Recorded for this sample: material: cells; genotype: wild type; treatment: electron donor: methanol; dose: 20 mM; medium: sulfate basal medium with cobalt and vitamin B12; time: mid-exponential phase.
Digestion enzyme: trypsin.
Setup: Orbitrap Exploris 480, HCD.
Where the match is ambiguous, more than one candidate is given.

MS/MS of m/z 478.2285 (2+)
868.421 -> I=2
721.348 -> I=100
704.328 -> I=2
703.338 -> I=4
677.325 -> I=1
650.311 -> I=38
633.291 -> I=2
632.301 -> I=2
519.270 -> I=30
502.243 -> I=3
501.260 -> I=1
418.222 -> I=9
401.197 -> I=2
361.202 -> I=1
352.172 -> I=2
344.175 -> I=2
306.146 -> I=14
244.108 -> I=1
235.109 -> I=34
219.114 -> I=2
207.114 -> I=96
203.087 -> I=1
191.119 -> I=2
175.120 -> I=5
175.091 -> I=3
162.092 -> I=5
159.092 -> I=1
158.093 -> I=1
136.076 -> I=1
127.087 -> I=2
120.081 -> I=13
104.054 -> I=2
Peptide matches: {"SFAMTGWR": 0.98}
Elemental formula: C43H62N12O11S
Explained intensity: 97%
Backbone bonds with an ion: 7 of 7
Neutral mass: 954.442 Da
Residues the ladder does not order: none
Ion assignments: 175.120 is y1+ +R | 361.202 is y2+ +W | 418.222 is y3+ +G | 519.270 is y4+ +T | 650.311 is y5+ +M | 721.348 is y6+ +A | 868.421 is y7+ +F | 235.109 is b2+ +SF | 306.146 is b3+ +A | 158.093 is y1-NH3+ | 344.175 is y2-NH3+ | 401.197 is y3-NH3+ | 501.260 is y4-H2O+ | 502.243 is y4-NH3+ | 632.301 is y5-H2O+ | 703.338 is y6-H2O+ | 704.328 is y6-NH3+ | 352.172 is y6-H2O++ | 207.114 is a2+ | 175.091 is internal-AM-CO | 191.119 is internal-FA-CO | 203.087 is internal-AM | 219.114 is internal-FA | 244.108 is internal-GW | 104.054 is immonium M | 120.081 is immonium F | 159.092 is immonium W